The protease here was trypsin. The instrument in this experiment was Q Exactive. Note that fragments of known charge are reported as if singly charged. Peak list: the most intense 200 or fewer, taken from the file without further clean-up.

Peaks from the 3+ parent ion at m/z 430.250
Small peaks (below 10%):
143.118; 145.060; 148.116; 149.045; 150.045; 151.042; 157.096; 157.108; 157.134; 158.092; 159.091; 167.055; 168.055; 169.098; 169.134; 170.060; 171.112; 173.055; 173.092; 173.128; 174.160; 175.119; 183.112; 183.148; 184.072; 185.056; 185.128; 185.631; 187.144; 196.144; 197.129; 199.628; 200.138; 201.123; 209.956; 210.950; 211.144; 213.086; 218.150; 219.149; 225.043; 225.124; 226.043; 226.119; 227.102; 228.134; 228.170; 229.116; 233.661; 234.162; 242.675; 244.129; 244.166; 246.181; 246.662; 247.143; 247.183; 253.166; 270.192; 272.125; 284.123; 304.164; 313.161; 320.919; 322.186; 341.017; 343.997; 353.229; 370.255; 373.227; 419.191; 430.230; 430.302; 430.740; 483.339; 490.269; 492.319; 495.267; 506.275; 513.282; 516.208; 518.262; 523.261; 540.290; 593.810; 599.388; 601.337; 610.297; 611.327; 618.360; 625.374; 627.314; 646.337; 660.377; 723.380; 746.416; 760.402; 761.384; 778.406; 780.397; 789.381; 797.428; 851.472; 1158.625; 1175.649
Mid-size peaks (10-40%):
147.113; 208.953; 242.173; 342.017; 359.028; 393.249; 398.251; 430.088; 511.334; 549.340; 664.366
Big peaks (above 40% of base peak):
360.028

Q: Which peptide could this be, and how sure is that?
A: LRQINN(deam)GVFVK
Match probability: 0.99

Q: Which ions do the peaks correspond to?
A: {"398.251": "b3", "549.340": "y5", "393.249": "y3", "147.113": "y1", "664.366": "y6", "511.334": "b4", "483.339": "a4", "270.192": "b2", "253.166": "b2-NH3", "246.181": "y2", "370.255": "a3", "625.374": "b5", "778.406": "y7", "304.164": "int(GVF)", "419.191": "int(N(deam)GVF)", "272.125": "int(N(deam)GV)", "492.319": "y4", "780.397": "b7-NH3", "197.129": "y3²⁺", "761.384": "y7-NH3", "199.628": "b3²⁺", "797.428": "b7", "1158.625": "y10-NH3", "228.170": "y2-H2O", "1175.649": "y10", "513.282": "b9-H2O²⁺", "723.380": "b6-NH3", "246.662": "y4²⁺", "247.183": "y2 M+1", "148.116": "y1 M+1"}

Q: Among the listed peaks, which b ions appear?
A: b2, b3, b4, b5 and b7.

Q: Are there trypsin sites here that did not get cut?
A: The chain stayed uncut after R2, which makes 1.